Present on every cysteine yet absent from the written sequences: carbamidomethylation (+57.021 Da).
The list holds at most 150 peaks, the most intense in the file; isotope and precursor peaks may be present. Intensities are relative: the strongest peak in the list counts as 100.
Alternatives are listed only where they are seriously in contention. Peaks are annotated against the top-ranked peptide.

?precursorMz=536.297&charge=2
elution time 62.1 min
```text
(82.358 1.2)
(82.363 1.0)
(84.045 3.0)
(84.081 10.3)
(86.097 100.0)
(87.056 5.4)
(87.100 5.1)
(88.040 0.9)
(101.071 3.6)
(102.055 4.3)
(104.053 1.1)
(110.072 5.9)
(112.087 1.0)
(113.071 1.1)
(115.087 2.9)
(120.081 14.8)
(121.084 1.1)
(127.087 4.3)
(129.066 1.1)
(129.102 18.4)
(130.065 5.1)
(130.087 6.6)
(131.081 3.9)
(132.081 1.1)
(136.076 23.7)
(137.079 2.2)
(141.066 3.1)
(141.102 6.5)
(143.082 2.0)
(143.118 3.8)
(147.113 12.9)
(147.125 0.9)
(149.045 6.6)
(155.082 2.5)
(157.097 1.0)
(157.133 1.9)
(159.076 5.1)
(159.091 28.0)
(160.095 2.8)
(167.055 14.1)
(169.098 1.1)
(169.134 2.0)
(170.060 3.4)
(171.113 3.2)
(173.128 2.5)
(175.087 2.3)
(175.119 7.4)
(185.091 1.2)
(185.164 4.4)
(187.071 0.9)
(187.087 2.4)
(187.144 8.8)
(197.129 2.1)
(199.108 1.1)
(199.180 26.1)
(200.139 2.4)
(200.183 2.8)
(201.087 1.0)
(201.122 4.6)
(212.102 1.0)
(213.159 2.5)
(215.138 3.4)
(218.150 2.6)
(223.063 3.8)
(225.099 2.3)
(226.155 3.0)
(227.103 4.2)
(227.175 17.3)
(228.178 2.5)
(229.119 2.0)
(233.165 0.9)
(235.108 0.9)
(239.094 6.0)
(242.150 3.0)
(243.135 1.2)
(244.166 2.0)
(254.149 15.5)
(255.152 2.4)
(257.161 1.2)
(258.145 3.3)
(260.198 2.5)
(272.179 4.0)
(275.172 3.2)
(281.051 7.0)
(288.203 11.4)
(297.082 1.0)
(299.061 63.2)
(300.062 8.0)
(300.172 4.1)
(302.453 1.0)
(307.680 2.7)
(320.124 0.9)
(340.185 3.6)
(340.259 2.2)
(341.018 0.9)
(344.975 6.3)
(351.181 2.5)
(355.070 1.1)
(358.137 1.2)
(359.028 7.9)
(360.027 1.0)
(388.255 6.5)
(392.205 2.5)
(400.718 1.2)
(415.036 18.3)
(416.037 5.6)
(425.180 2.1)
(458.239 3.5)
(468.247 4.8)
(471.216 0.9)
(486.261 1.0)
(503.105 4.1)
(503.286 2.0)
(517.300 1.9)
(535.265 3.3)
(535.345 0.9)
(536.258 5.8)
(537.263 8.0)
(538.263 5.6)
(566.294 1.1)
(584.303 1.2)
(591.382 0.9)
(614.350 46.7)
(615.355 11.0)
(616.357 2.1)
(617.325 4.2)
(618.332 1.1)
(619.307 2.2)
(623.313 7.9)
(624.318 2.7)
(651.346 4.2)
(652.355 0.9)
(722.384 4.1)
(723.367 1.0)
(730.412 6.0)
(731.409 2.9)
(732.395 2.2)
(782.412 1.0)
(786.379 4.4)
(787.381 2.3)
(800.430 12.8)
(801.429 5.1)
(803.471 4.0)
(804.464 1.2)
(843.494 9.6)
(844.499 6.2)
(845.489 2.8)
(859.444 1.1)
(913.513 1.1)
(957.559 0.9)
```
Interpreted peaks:
- y1 +K, 147.11
- y2 +Q, 275.17
- y3 +L, 388.26
- y4 +E, 517.30
- y5 +P, 614.35
- y5^2+, 307.68
- y6 +W, 800.43
- y6^2+, 400.72
- y7 +L, 913.51
- b2 +GT, 159.08
- b4 +LW, 458.24
- y1-H2O, 129.10
- y1-NH3, 130.09
- y2-H2O, 257.16
- y2-NH3, 258.15
- y6-H2O, 782.41
- y6-NH3^2+, 392.21
- b2-H2O, 141.07
- b3-H2O, 254.15
- a2, 131.08
- a3, 244.17
- int. PEL, 340.19
- int. PELQ, 468.25
- E-H2O immonium, 84.05
- K-NH3 immonium, 84.08
- L/I immonium, 86.10
- Q immonium, 101.07
- E immonium, 102.06
- W immonium, 159.09
- L/I immonium iso1, 87.10
- W immonium iso1, 160.10
- b3-H2O iso1, 255.15
- y5 iso1, 615.36
- y5 iso2, 616.36
- y6 iso1, 801.43
Assignment: GTLWPELQK (high, 99%)
Monoisotopic mass: 1070.5760 Da
Bonds covered: 7 of 8
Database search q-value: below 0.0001
From protein: Elongator complex protein 2 (A0A7M7IT67)
Position in protein: 548-556
Species: Nasonia vitripennis
Neutral mass: 1070.579 Da

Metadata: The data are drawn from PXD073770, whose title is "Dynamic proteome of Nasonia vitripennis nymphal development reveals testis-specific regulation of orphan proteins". The material is from Nasonia vitripennis. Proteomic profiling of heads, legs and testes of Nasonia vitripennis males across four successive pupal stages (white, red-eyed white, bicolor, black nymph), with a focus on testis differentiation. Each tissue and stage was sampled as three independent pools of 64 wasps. Digest: trypsin. Analysis was carried out on Q Exactive HF.